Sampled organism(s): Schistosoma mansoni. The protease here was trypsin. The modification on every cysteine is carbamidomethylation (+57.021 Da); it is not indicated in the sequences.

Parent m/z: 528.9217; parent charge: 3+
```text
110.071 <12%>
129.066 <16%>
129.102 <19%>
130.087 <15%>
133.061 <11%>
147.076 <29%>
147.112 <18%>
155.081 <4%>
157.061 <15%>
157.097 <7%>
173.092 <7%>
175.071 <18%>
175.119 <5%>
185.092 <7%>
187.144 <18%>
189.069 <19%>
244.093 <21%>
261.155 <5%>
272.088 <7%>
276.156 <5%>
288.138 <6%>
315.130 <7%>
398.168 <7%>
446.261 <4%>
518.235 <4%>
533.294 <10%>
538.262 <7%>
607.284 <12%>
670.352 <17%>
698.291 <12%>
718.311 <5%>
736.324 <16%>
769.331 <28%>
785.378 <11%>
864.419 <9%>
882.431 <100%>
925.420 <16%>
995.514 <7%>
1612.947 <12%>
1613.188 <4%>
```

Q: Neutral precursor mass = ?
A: 1583.743 Da, from (m/z − 1.00728) × 3.

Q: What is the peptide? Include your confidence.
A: SSDQATLPDHSVAEK
ID confidence: 0.99
Close rivals: none in contention

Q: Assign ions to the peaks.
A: 110.071 H immonium | 129.102 y1-H2O | 130.087 y1-NH3 | 147.076 a2 | 147.112 y1 | 155.081 int AT-H2O | 157.061 b2-H2O | 173.092 int AT | 175.071 b2 | 244.093 int DQ | 272.088 b3-H2O | 276.156 y2 | 315.130 int DQA | 446.261 y4 | 533.294 y5 | 607.284 int PDHSVA | 670.352 y6 | 785.378 y7 | 864.419 y8-H2O | 882.431 y8 | 995.514 y9

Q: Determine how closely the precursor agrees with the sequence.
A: Computed m/z 528.9215, giving +0.3 ppm error.

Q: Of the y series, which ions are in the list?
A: y1, y2, y4, y5, y6, y7, y8 and y9.

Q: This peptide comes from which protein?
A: Paramyosin (A0A3Q0KFC9), residues 377 to 391 (shared; other genes: 1).

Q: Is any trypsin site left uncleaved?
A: No missed sites.